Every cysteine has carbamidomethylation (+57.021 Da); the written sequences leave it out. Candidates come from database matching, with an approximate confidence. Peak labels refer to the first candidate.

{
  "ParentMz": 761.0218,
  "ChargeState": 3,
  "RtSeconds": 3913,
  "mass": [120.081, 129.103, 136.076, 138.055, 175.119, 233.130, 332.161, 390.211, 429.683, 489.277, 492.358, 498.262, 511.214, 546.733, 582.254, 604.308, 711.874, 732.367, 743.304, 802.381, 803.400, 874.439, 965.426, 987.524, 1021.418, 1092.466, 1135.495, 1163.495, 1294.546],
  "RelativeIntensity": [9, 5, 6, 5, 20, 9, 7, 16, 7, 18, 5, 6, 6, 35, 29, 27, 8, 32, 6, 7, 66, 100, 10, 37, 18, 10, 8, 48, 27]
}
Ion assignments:
* 175.119 = y1 +R
* 390.211 = y3 +SQ
* 489.277 = y4 +V
* 604.308 = y5 +D
* 732.367 = y6 +Q
* 803.400 = y7 +A
* 874.439 = y8 +A
* 987.524 = y9 +L
* 429.683 = b8^2+
* 1021.418 = b9 +Y
* 511.214 = b9^2+
* 1092.466 = b10 +A
* 546.733 = b10^2+
* 1163.495 = b11 +A
* 582.254 = b11^2+
* 1294.546 = b12 +M
* 743.304 = b7-H2O
* 1135.495 = a11
* 332.161 = internal PYA
* 136.076 = immonium Y
Leading candidate: ADRDESSPYAAMLAAQDVSQR
Chance of being right: 0.99
PTMs: none; Error: -0.2 ppm; Explained intensity: 89%; Bond coverage: 12 of 20; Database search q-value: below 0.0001; Measured neutral mass: 2280.044 Da

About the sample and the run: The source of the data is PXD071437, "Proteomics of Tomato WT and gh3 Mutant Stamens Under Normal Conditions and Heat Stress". The sample was obtained from Solanum lycopersicum. Recorded for this sample: strain: Micro-Tom; material: stamens from 10 mm floral buds. The proteins had been digested by trypsin. Recorded on Q Exactive.